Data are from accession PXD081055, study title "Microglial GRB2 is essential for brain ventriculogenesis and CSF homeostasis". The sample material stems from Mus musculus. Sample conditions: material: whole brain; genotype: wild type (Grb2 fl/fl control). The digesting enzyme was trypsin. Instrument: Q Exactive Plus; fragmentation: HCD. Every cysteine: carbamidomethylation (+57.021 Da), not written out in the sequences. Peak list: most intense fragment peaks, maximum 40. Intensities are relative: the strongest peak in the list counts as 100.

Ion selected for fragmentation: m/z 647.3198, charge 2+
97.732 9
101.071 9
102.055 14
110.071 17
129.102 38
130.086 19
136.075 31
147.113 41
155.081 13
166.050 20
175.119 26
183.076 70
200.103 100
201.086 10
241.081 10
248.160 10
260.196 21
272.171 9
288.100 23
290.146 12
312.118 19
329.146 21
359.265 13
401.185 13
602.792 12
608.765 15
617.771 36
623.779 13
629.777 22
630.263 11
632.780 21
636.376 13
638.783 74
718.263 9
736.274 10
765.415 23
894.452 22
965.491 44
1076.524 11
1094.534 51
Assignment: AQEAEENYVIK (confidence 99%)
Modifications: none
Calculated monoisotopic mass: 1292.6248 Da
Mass error: +0.2 ppm
Bonds covered: 8 of 10
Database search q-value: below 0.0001
From protein: Ecotropic viral integration site 5 like (Evi5l, H3BKQ3)
Location: 417-427
Order not fixed by the main ion series: A1-Q2, N7-Y8
Ion assignments: 200.103 [b_2] | 183.076 [b_2-NH3] | 1094.534 [y_9] | 965.491 [y_8] | 147.113 [y_1] | 129.102 [y_1-H2O] | 136.075 [Imm-Y] | 765.415 [y_6] | 894.452 [y_7] | 329.146 [b_3] | 260.196 [y_2] | 312.118 [b_3-NH3] | 130.086 [y_1-NH3] | 102.055 [Imm-E] | 359.265 [y_3] | 636.376 [y_5] | 602.792 [y_10-H2O 2+] | 1076.524 [y_9-H2O] | 201.086 [internal-EA] | 101.071 [Imm-Q]